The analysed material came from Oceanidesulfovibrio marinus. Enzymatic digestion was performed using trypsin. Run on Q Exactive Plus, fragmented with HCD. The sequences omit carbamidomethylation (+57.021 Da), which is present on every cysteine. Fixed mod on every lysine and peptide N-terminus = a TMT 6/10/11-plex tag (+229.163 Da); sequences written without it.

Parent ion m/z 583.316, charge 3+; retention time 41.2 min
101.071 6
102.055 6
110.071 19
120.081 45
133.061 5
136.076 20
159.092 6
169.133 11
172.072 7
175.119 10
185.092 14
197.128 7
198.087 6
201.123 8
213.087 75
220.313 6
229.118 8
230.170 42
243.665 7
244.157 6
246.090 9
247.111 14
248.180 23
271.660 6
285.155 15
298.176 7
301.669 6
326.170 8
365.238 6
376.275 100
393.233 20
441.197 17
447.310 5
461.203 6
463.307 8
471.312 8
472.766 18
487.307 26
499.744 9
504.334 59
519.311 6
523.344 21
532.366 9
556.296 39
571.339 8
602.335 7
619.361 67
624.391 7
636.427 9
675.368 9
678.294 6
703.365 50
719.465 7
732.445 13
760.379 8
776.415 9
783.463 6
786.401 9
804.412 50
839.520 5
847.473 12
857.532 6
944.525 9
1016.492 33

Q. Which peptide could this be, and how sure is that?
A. YYFTPDIDQK
Confidence in the match: near certain, 99%

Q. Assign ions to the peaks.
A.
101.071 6 Imm-Q
102.055 6 unknown
110.071 19 unknown
120.081 45 Imm-F
133.061 5 unknown
136.076 20 Imm-Y
159.092 6 unknown
169.133 11 unknown
172.072 7 unknown
175.119 10 unknown
185.092 14 internal PD-CO
197.128 7 unknown
198.087 6 unknown
201.123 8 internal DI-CO
213.087 75 internal PD
220.313 6 unknown
229.118 8 internal DI
230.170 42 cleaved tag
243.665 7 unknown
244.157 6 y2-NH3++
246.090 9 unknown
247.111 14 unknown
248.180 23 unknown
271.660 6 unknown
285.155 15 unknown
298.176 7 unknown
301.669 6 y3-NH3++
326.170 8 internal PDI
365.238 6 a1
376.275 100 y1
393.233 20 b1
441.197 17 internal PDID
447.310 5 unknown
461.203 6 internal FTPD
463.307 8 unknown
471.312 8 unknown
472.766 18 y6++
487.307 26 y2-NH3
499.744 9 unknown
504.334 59 y2
519.311 6 unknown
523.344 21 unknown
532.366 9 unknown
556.296 39 b2
571.339 8 unknown
602.335 7 y3-NH3
619.361 67 y3
624.391 7 unknown
636.427 9 unknown
675.368 9 a3
678.294 6 unknown
703.365 50 b3
719.465 7 unknown
732.445 13 y4
760.379 8 unknown
776.415 9 a4
783.463 6 unknown
786.401 9 b4-H2O
804.412 50 b4
839.520 5 unknown
847.473 12 y5
857.532 6 unknown
944.525 9 y6
1016.492 33 b6